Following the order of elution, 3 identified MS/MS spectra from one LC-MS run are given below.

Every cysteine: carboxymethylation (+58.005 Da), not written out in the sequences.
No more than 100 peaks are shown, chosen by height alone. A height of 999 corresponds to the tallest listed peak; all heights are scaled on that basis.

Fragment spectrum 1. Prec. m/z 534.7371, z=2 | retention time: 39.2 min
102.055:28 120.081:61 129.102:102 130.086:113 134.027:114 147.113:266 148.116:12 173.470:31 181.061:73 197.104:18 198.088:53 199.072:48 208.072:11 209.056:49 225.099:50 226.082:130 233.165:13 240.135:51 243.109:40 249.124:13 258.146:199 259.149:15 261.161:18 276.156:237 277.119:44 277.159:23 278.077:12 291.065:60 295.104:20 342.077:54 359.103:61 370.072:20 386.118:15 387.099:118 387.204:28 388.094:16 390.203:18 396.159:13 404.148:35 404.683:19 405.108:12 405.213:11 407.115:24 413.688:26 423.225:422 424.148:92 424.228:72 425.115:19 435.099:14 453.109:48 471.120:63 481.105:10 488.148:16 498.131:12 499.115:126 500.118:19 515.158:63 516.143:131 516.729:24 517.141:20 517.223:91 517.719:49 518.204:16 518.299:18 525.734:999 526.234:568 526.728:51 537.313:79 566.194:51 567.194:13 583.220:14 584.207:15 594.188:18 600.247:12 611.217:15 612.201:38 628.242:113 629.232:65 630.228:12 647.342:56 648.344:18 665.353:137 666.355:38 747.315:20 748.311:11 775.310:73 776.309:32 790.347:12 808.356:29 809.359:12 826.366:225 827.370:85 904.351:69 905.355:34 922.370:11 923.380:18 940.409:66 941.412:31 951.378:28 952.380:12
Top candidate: QNCELFEK
Estimated confidence: 99%
Assignments: 102.055 = imm. E | 120.081 = imm. F | 129.102 = y1-18 | 130.086 = y1-17 | 147.113 = y1 | 148.116 = y1 13C | 225.099 = b2-18 | 226.082 = b2-17 | 233.165 = int(LF-28) | 243.109 = b2 | 249.124 = int(FE-28) | 258.146 = y2-18 | 259.149 = y2-18 13C | 261.161 = int(LF) | 276.156 = y2 | 277.119 = int(FE) | 277.159 = y2 13C | 291.065 = int(CE) | 386.118 = b3-18 | 387.099 = b3-17 | 390.203 = int(ELF) | 404.148 = int(CEL) | 404.683 = y6-18^2 | 405.108 = int(NCE) | 405.213 = y3-18 | 413.688 = y6^2 | 423.225 = y3 | 424.228 = y3 13C | 515.158 = b4-18 | 516.143 = b4-17 | 517.141 = b4-17 13C | 518.299 = y4-18 | 525.734 = p-18^2 | 526.234 = p-18^2 13C | 628.242 = b5-18 | 647.342 = y5-18 | 648.344 = y5-18 13C | 665.353 = y5 | 666.355 = y5 13C | 775.310 = b6-18 | 776.309 = b6-18 13C | 808.356 = y6-18 | 809.359 = y6-18 13C | 826.366 = y6 | 827.370 = y6 13C | 904.351 = b7-18 | 905.355 = b7-18 13C | 922.370 = b7 | 923.380 = y7-17 | 940.409 = y7 | 941.412 = y7 13C

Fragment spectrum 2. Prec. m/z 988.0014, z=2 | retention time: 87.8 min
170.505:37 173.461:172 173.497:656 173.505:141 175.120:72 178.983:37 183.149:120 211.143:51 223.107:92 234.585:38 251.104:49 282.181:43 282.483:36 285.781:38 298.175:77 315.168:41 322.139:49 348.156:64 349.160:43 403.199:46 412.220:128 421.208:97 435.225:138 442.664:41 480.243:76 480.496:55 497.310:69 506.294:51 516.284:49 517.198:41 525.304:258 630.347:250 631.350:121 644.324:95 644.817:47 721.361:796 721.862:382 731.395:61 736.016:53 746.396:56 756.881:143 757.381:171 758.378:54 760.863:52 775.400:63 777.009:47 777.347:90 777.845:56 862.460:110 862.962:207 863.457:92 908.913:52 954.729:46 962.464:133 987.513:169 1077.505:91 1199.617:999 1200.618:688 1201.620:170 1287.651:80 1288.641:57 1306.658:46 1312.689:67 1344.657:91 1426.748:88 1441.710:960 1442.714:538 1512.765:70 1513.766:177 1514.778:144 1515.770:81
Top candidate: VLSYAPGPLDTDMQQIAR
Estimated confidence: 90%
Assignments: 175.120 = y1 | 282.181 = b3-18 | 322.139 = int(SYA) | 435.225 = int(LSYA) | 480.243 = int(PGPLD) | 516.284 = b5-18 | 644.324 = y11^2 | 721.361 = y13^2 | 721.862 = y13^2 13C | 746.396 = y6 | 756.881 = y14^2 | 757.381 = y14^2 13C | 962.464 = y8 | 1077.505 = y9 | 1287.651 = y11 | 1344.657 = y12 | 1441.710 = y13 | 1442.714 = y13 13C | 1512.765 = y14
Apparently also in the isolation window: SYPISNIPEELTPVATDK/2 at m/z 987.51, with 251.104 = b2 | 348.156 = b3 | 630.347 = y6 | 731.395 = y7 | 775.400 = b7 | 1199.617 = y11 | 1426.748 = y13

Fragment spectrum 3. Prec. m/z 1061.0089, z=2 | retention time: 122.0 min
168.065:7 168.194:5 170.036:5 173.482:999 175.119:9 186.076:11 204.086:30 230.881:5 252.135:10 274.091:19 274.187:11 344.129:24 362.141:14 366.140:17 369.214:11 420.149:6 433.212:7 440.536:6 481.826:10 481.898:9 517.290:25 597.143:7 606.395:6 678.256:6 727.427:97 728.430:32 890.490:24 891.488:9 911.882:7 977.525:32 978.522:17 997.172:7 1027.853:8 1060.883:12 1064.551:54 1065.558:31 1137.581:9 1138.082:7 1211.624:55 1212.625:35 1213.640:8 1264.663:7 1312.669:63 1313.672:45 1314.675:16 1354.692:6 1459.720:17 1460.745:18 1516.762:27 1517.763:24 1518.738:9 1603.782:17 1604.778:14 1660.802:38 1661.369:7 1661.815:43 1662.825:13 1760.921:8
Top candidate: LSCVGSGFTFSSYPIGWVR
Estimated confidence: 99%
Assignments: 175.119 = y1 | 274.187 = y2 | 344.129 = b3-18 | 362.141 = b3 | 517.290 = y4 | 727.427 = y6 | 728.430 = y6 13C | 890.490 = y7 | 891.488 = y7 13C | 977.525 = y8 | 978.522 = y8 13C | 1064.551 = y9 | 1065.558 = y9 13C | 1211.624 = y10 | 1212.625 = y10 13C | 1312.669 = y11 | 1313.672 = y11 13C | 1314.675 = y11 13C2 | 1459.720 = y12 | 1516.762 = y13 | 1517.763 = y13 13C | 1603.782 = y14 | 1604.778 = y14 13C | 1660.802 = y15 | 1661.815 = y15 13C | 1662.825 = y15 13C2

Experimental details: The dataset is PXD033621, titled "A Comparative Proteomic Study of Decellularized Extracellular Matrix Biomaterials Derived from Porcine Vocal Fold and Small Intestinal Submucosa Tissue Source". In terms of species, the sample is from Sus scrofa. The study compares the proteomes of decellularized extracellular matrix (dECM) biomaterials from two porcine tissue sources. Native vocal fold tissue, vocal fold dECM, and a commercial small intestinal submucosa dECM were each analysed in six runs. The enzyme used for digestion was trypsin. Which instrument? Orbitrap Fusion.